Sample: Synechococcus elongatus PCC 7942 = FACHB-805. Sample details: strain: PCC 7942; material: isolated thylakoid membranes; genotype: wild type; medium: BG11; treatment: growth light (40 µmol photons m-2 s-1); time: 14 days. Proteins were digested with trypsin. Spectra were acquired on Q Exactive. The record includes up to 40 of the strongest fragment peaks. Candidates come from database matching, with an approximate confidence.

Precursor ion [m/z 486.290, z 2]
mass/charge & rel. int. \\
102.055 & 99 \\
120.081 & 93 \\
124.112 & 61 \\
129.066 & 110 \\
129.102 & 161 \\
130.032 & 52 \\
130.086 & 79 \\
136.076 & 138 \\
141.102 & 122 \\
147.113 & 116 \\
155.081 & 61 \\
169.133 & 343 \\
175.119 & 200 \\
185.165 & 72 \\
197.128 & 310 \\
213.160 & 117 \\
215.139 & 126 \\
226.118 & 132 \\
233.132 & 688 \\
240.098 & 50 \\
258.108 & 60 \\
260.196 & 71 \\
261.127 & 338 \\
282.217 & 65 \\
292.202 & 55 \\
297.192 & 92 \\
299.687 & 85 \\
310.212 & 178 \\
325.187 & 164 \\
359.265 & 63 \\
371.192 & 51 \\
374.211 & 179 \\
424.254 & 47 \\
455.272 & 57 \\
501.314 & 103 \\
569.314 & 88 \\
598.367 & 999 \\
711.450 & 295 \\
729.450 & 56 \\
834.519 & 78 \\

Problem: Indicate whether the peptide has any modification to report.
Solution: Yes. To be listed: oxidation on M1.

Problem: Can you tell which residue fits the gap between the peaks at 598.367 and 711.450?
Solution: Between the peaks lies a gap of 113.083, matching leucine or isoleucine (L/I), for which the residue mass is 113.084.

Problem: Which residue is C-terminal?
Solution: Arginine (R)

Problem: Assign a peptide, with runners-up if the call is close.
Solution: M(+15.99)ILPGAVVR - 95%

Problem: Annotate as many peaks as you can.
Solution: internal-GA 129.066; internal-PG 155.081; y1+ 175.119; b2-CH4SO+ 197.128; internal-PGA 226.118; a2+ 233.132; b2+ 261.127; y6++ 299.687; b3-CH4SO+ 310.212; internal-PGAV 325.187; b3+ 374.211; internal-PGAVV 424.254; y5+ 501.314; y6+ 598.367; y7+ 711.450